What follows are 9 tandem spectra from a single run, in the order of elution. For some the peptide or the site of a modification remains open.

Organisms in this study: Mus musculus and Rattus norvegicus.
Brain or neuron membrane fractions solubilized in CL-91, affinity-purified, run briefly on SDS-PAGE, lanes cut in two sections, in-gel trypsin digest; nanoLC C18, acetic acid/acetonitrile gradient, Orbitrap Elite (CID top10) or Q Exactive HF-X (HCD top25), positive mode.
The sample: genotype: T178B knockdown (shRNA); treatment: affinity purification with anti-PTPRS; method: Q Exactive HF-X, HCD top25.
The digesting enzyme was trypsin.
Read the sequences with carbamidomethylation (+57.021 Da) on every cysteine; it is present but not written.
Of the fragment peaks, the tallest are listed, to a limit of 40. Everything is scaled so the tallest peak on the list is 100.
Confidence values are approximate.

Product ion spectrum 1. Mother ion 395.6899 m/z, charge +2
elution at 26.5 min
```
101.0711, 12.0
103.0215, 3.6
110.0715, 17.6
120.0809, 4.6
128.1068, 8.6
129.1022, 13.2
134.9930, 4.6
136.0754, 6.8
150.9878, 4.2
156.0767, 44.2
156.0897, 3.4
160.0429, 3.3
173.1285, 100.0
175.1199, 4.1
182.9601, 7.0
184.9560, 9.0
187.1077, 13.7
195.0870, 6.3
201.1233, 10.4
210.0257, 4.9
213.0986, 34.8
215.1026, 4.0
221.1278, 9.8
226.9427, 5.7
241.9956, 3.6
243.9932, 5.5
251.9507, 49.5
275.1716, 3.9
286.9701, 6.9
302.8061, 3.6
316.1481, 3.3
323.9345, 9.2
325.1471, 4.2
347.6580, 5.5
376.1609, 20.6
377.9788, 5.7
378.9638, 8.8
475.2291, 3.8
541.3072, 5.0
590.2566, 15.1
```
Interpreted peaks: 110.0715 (imm H) | 136.0754 (imm Y) | 156.0767 (y1) | 173.1285 (a2) | 187.1077 (internal VD-28) | 195.0870 (y2-18) | 201.1233 (b2) | 213.0986 (y2) | 215.1026 (internal VD) | 316.1481 (b3) | 376.1609 (y3) | 475.2291 (y4) | 590.2566 (y5)
Possible peptides:
- TVDVYGH, confident, 98%
Elemental formula: C35H51N9O12
Matched intensity: 57%

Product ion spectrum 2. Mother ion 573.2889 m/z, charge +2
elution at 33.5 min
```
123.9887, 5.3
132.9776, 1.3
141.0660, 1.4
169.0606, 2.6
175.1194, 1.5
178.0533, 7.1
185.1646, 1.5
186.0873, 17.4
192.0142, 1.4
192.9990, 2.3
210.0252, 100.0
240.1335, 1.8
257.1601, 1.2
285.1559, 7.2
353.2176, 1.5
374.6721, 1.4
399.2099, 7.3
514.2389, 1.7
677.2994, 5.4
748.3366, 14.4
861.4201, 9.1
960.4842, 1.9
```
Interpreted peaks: 169.0606 (b2-17) | 175.1194 (y1) | 186.0873 (b2) | 257.1601 (a3) | 285.1559 (b3) | 374.6721 (y6^2) | 399.2099 (y3) | 514.2389 (y4) | 677.2994 (y5) | 748.3366 (y6) | 861.4201 (y7) | 960.4842 (y8)
Possible peptides:
- ANVIAYDHSR, confident, 99%
Elemental formula: C49H76N16O16
Matched intensity: 37%

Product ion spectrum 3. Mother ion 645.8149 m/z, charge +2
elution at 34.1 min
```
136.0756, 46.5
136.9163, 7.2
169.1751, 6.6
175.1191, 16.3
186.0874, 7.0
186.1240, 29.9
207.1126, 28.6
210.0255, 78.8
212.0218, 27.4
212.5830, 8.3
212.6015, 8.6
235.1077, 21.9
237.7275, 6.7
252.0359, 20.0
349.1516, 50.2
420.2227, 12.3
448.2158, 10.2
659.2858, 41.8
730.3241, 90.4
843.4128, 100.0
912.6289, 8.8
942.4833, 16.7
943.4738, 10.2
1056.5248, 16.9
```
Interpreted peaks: 136.0756 (imm Y) | 175.1191 (y1) | 186.0874 (internal AN) | 207.1126 (a2) | 235.1077 (b2) | 349.1516 (b3) | 420.2227 (a4) | 448.2158 (b4) | 659.2858 (y5) | 730.3241 (y6) | 843.4128 (y7) | 942.4833 (y8) | 1056.5248 (y9)
Possible peptides:
- YANVIAYD(-18.01)HSR, possible, 60%
- YANVIAYDHS(-18.01)R, unlikely, 30%
The site of the modification is ambiguous.

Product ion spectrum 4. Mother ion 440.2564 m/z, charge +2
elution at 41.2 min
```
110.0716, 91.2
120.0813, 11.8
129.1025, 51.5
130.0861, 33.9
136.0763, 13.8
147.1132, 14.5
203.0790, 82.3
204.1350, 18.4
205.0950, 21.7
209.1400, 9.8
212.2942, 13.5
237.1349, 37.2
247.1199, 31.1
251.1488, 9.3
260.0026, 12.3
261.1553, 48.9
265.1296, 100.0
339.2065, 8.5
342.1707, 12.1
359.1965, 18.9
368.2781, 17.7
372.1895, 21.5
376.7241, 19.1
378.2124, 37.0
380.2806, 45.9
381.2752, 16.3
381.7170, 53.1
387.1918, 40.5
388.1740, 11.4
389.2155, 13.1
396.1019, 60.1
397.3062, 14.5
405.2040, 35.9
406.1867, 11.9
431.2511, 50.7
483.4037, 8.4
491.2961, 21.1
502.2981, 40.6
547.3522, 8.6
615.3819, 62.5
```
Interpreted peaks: 110.0716 (imm H) | 129.1025 (y1-18) | 130.0861 (y1-17) | 147.1132 (y1) | 204.1350 (y2) | 237.1349 (a2) | 247.1199 (b2-18) | 251.1488 (internal HL) | 261.1553 (y3) | 265.1296 (b2) | 372.1895 (y4-17) | 376.7241 (y7^2) | 378.2124 (b3) | 389.2155 (y4) | 431.2511 (prec-18^2) | 491.2961 (b4) | 502.2981 (y5) | 615.3819 (y6)
Possible peptides:
- (+27.99)-VHLLQGGK, probable, 90%
Elemental formula: C39H66N12O11
Matched intensity: 57%

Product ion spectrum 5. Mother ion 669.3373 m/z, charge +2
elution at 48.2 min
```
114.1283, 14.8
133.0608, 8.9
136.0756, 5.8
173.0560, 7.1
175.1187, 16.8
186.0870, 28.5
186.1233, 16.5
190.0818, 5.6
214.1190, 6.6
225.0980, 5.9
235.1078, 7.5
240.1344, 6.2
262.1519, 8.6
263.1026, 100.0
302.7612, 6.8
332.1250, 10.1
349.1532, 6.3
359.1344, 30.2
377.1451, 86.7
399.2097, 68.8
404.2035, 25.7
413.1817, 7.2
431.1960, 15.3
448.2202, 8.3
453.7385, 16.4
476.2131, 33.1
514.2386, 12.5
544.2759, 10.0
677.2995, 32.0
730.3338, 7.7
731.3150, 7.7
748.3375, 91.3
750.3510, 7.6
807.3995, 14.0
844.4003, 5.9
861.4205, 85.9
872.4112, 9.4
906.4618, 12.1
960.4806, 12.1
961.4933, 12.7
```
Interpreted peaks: 136.0756 (imm Y) | 175.1187 (y1) | 262.1519 (y2) | 399.2097 (y3) | 514.2386 (y4) | 677.2995 (y5) | 731.3150 (y6-17) | 748.3375 (y6) | 960.4806 (y8)
Possible peptides:
- YVNIVAYDHSR picked at isotope +1, likely, 80%
- YVNVIAYDHSR picked at isotope +1, unlikely, 15%
The peaks leave doubt about the order of one residue pair.

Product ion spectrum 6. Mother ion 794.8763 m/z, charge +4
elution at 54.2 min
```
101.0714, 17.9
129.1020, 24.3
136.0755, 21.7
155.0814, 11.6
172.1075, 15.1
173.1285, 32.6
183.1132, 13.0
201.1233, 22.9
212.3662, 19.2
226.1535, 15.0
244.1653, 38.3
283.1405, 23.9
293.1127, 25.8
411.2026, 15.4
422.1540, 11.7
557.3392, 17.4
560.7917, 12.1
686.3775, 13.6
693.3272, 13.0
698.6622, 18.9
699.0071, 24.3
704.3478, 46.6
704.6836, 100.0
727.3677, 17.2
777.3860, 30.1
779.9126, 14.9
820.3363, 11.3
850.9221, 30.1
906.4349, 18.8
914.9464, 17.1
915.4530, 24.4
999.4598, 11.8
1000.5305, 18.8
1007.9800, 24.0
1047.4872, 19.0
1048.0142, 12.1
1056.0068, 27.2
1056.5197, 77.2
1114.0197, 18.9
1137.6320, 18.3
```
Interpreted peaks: 101.0714 (imm Q) | 129.1020 (y1-18) | 136.0755 (imm Y) | 155.0814 (internal PG) | 173.1285 (a2) | 183.1132 (b2-18) | 201.1233 (b2) | 226.1535 (y2-18) | 244.1653 (y2) | 293.1127 (internal EY) | 422.1540 (internal EYE) | 557.3392 (y5) | 560.7917 (y10-17^2) | 686.3775 (y6) | 704.6836 (y18^3) | 777.3860 (y13^2) | 820.3363 (b7-17) | 850.9221 (y14^2) | 906.4349 (y15-17^2) | 914.9464 (y15^2) | 915.4530 (y15^2 isotope) | 999.4598 (y17-17^2) | 1000.5305 (y9) | 1007.9800 (y17^2) | 1047.4872 (y18-18^2) | 1056.5197 (y18^2) | 1114.0197 (y19^2)
Possible peptides:
- LSQEYESIDPGQ(+0.98)QFTWEHSNLEANKPK, possible, 60%
- LSQEYESIDPGQQ(+0.98)FTWEHSNLEANKPK, unlikely, 25%
The site of the modification is ambiguous.

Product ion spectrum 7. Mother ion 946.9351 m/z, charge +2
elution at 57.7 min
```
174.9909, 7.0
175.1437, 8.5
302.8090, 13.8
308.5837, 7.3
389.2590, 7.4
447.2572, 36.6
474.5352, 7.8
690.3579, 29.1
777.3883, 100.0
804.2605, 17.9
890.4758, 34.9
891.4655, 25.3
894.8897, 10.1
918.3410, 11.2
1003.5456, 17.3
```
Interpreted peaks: 777.3883 (y6) | 890.4758 (y7) | 1003.5456 (y8)
Possible peptides:
- DPLCGWCILQGRCTR picked at isotope +1, possible, 45%

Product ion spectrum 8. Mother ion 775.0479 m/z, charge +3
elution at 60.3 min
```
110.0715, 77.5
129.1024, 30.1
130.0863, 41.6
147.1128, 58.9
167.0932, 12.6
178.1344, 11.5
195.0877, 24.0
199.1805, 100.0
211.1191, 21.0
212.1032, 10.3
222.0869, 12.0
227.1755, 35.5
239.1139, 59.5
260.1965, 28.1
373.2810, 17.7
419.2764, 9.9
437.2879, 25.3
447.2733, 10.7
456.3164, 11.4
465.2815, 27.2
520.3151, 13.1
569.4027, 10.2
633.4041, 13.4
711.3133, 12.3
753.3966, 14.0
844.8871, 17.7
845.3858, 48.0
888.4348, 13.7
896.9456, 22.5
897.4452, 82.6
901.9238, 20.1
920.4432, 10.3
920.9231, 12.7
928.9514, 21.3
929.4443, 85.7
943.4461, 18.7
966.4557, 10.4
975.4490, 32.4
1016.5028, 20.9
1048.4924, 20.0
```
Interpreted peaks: 110.0715 (imm H) | 129.1024 (y1-18) | 130.0863 (y1-17) | 147.1128 (y1) | 199.1805 (a2) | 227.1755 (b2) | 260.1965 (y2) | 373.2810 (y3) | 437.2879 (a4) | 447.2733 (b4-18) | 456.3164 (y4-64) | 465.2815 (b4) | 520.3151 (y4) | 569.4027 (y5-64) | 633.4041 (y5) | 920.9231 (y16-18^2)
Possible peptides:
- IITHPNFNGNTLDNDIM(+15.99)LIK, carrying an aluminium ion in place of three protons (+23.958 Da) at an undetermined site, possible, 40%

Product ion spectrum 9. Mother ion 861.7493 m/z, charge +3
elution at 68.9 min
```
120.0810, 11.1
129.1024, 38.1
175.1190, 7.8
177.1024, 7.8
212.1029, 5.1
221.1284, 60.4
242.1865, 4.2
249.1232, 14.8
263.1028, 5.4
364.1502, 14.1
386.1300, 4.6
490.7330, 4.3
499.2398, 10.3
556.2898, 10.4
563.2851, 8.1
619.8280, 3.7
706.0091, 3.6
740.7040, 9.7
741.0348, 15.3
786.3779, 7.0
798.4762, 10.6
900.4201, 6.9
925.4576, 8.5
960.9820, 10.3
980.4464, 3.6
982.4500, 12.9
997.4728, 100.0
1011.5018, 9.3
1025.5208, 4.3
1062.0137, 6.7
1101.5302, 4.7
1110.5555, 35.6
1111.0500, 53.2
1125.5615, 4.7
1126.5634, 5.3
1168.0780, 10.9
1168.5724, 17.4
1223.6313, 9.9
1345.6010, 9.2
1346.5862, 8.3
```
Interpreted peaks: 120.0810 (imm F) | 175.1190 (y1) | 212.1029 (internal PN) | 221.1284 (a2) | 242.1865 (internal LK) | 249.1232 (b2) | 263.1028 (internal FD) | 364.1502 (b3) | 490.7330 (y8-17^2) | 499.2398 (y8^2) | 556.2898 (y4) | 563.2851 (y9^2) | 619.8280 (y10^2) | 740.7040 (y19^3) | 741.0348 (y19^3 isotope) | 786.3779 (y6) | 900.4201 (y7) | 925.4576 (y15^2) | 960.9820 (y16^2) | 980.4464 (y8-17) | 997.4728 (y8) | 1011.5018 (y17^2) | 1062.0137 (y18^2) | 1101.5302 (y19-18^2) | 1110.5555 (y19^2) | 1111.0500 (y19^2 isotope) | 1125.5615 (y9) | 1126.5634 (y9 isotope) | 1168.0780 (y20^2) | 1168.5724 (y20^2 isotope) | 1345.6010 (b12)
Possible peptides:
- TFDPTTAFVVEDLKPNTEYAFR, carrying a sodium ion in place of a proton (+21.982 Da) at an undetermined site, probable, 90%